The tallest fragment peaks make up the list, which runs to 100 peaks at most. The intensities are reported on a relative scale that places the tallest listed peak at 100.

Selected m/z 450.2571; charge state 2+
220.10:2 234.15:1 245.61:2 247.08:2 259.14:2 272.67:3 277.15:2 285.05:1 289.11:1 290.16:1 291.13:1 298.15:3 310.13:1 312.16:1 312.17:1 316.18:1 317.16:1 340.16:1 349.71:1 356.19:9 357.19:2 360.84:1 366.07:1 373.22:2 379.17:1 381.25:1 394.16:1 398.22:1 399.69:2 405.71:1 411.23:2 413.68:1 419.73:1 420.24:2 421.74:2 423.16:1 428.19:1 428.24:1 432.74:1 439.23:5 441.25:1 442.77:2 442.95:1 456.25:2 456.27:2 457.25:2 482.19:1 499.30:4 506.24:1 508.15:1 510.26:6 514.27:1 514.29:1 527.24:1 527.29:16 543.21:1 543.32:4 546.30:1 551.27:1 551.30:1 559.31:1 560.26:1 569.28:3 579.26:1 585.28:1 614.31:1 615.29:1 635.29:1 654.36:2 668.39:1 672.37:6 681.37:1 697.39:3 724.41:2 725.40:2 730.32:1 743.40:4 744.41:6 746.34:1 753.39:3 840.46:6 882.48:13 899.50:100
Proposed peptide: RAEVAPTR
Reliability: very high
Mods: none | Theoretical neutral mass: 898.4985 Da | Mass error: +1.3 ppm | Bond coverage: 6 of 7 | Species: Caulobacter vibrioides | Order not fixed by the main ion series: P6-T7
Labelled peaks:
| m/z | ion |
|---|---|
| 373.22 | y3 |
| 543.32 | y5 |
| 672.37 | y6 |
| 743.40 | y7 |
| 357.19 | b3 |
| 456.25 | b4 |
| 527.29 | b5 |
| 725.40 | b7 |
| 259.14 | y2-NH3 |
| 356.19 | y3-NH3 |
| 654.36 | y6-H2O |
| 340.16 | b3-NH3 |
| 439.23 | b4-NH3 |
| 510.26 | b5-NH3 |
| 499.30 | a5 |
| 441.25 | precursor-H2O 2+ |
| 899.50 | precursor |

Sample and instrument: Taxon: Caulobacter vibrioides NA1000. The sample: strain: NA1000; material: whole cells. Protease for the digest: trypsin. Data acquired on timsTOF Pro.